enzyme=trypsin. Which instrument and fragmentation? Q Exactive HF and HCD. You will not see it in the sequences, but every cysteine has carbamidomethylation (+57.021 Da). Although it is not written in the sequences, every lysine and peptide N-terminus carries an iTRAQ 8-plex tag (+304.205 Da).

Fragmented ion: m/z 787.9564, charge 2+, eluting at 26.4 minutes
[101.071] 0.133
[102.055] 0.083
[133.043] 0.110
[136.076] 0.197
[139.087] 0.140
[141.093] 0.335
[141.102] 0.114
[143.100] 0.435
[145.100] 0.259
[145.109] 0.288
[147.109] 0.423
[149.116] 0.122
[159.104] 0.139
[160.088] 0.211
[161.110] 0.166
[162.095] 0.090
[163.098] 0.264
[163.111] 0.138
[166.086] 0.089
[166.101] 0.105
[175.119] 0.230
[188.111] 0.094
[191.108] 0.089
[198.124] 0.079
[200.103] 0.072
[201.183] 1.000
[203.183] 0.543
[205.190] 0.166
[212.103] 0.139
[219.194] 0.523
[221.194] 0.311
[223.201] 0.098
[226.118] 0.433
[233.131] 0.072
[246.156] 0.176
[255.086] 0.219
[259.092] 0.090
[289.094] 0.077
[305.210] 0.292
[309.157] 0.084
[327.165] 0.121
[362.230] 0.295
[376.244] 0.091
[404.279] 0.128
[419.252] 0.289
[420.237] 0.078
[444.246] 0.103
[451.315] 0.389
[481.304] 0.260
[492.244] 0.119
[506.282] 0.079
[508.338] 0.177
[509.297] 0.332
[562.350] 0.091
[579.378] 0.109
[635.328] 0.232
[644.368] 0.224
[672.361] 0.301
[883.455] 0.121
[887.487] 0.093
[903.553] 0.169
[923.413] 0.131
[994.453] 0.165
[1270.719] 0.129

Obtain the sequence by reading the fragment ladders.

With m/z 787.9564 and charge 2+, the precursor has a neutral mass of 1573.898 Da.

For the y series, read from the C-terminus and start from water plus a proton (19.018):
y1 451.315: +432.297 = K(+304.21)
y2 508.338: +57.023 = G
y3 579.378: +71.040 = A
y? 903.553: +324.175 = a gap, left open
Beyond the last y ion, up to the whole peptide (MH+): 671.35 = a gap, left open

b ladder as read from the N-terminus, with a proton (1.007) as the base:
b1 362.230: +361.223 = G with the terminal +304.21
b2 509.297: +147.067 = F
b3 672.361: +163.064 = Y
b5 883.455: +211.094 = perhaps N + P (order unknown)

From b 883.455, y 579.378 and the neutral mass: 113.08 = L/I

Combined: GFY[gap 211.094]LAGK. These steps give only the mass of each gap. Mass does not tell L from I, so L stands for either.

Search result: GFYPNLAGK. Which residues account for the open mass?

211.094 Da is PN, whose residues add up to 211.096.
The peptide's calculated mass is 1573.908 Da.

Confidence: confident
Peak assignments: 451.315 (y_1), 508.338 (y_2), 579.378 (y_3), 903.553 (y_6), 362.230 (b_1), 509.297 (b_2), 672.361 (b_3), 883.455 (b_5), 562.350 (y_3-NH3), 481.304 (a_2), 644.368 (a_3), 136.076 (imm. Y), 305.210 (tag ion)